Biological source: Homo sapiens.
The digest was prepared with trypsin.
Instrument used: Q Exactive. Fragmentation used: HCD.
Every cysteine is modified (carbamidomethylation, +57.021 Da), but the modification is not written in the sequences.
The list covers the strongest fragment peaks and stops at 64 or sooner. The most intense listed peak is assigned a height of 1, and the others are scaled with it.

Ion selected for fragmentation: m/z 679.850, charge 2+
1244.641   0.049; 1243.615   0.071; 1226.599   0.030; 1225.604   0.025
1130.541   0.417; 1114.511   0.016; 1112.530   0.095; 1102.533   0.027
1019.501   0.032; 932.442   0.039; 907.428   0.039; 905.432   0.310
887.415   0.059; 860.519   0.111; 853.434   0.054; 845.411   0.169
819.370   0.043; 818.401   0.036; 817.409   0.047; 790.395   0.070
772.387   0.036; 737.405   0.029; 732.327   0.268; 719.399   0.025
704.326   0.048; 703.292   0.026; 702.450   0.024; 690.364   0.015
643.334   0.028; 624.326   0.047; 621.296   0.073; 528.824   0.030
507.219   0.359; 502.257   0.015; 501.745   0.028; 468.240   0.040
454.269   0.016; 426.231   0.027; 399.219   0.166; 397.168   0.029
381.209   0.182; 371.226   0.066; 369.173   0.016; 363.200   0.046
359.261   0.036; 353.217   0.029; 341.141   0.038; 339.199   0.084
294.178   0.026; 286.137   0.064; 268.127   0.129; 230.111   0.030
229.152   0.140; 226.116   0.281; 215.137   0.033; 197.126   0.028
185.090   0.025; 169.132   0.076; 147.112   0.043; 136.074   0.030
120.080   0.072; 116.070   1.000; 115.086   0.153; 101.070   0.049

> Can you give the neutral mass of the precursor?
1357.685 Da, which is the difference m/z − 1.00728 multiplied by 2.

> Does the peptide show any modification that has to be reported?
None.

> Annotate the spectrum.
y1 +P = 116.07; y2 +I = 229.15; b2 +SP = 185.09; b3 +T = 286.14; b4 +I = 399.22; b6 +PF = 643.33; b8 +FD = 905.43; b10 +PQ = 1130.54; b11 +I = 1243.62; y3-H2O = 339.20; y7-H2O = 845.41; b3-H2O = 268.13; b4-H2O = 381.21; b8-H2O = 887.42; b10-H2O = 1112.53; b11-H2O = 1225.60; b11-NH3 = 1226.60; a4 = 371.23; internal TI-H2O = 197.13; internal TI = 215.14; internal PQ = 226.12; internal DPQ = 341.14; internal PFFD = 507.22; internal PFFDPQ = 732.33; imm. Q = 101.07; imm. F = 120.08

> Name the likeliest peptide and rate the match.
1. SPTIPFFDPQIP	99%

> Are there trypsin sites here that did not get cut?
No, none.

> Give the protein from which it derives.
Beta-casein (CSN2, P05814), residues 120 to 131.

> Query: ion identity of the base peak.
m/z 116.070 is due to y1, that is, the last residue (P), charge 1+.

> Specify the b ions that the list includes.
b2, b3, b4, b6, b8, b10 and b11.